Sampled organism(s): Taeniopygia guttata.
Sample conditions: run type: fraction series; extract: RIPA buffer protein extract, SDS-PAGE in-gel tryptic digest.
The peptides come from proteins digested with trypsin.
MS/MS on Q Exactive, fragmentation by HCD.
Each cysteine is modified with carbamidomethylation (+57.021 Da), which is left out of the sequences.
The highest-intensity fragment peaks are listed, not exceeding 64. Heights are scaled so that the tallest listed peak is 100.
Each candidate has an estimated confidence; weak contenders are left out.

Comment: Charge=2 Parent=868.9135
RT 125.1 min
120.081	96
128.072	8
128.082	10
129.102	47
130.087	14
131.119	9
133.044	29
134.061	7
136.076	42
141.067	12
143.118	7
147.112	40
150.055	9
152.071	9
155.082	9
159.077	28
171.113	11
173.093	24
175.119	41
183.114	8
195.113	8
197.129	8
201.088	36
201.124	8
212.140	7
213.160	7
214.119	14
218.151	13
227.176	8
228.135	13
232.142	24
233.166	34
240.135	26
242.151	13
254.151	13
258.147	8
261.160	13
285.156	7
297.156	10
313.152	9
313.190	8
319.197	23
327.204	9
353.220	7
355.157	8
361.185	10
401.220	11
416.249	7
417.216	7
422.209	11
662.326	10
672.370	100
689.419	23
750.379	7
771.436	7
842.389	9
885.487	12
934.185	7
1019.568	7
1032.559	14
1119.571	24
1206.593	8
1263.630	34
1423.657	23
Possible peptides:
1) EALCGSSFNVPTIEGR (almost certain)
Mods: only the fixed ones | Elemental formula: C73H117N21O26S | Calculated monoisotopic mass: 1735.8199 Da | Explained intensity: 45% | Cleavages seen: 12 of 15 | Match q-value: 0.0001 | Protein: DnaJ heat shock protein family (Hsp40) member B4 (DNAJB4, H0Z8X4) | Position in protein: 262-277 | Order not shown by the fragments: E1-A2, P11-I13
Interpreted peaks: 175.119 [y1], 232.142 [y2], 361.185 [y3], 672.370 [y6], 771.436 [y7], 885.487 [y8], 1032.559 [y9], 1119.571 [y10], 1206.593 [y11], 1263.630 [y12], 1423.657 [y13], 201.088 [b2], 173.093 [a2], 197.129 [int VP], 214.119 [int NV], 120.081 [Imm-F], 133.044 [Imm-C(cam)]